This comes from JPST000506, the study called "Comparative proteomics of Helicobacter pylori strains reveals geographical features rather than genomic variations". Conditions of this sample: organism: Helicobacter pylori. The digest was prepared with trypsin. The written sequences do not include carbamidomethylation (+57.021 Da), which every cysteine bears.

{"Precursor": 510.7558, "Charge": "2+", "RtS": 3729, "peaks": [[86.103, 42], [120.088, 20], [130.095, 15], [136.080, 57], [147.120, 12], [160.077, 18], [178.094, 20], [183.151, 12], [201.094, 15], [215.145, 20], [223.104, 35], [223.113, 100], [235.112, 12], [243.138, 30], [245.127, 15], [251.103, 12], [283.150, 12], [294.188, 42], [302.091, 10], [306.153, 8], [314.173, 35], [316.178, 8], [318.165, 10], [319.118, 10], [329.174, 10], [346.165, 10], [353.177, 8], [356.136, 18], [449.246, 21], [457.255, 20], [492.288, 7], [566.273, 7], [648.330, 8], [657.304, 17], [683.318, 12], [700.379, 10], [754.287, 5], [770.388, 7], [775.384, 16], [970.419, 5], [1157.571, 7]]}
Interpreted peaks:
y(1) +K 147.120
y(2) +F 294.188
y(3) +Y 457.255
y(5) +EA 657.304
y(5) 2+ 329.174
y(6) +I 770.388
b(2) +SY 251.103
b(3)-H2O 346.165
a(2) 223.104
internal IEA 314.173
immonium Y 136.080
Peptide call: SYIEAYFK, probability 0.99
PTMs: none | Theoretical neutral mass: 1019.4964 Da | Precursor error: +0.6 ppm | Bonds covered: 5 of 7 | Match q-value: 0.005 | Protein: DNA polymerase I (polA, P56105) | Position in protein: 749-756 | Stretches of unproven order: S1-Y2, E4-A5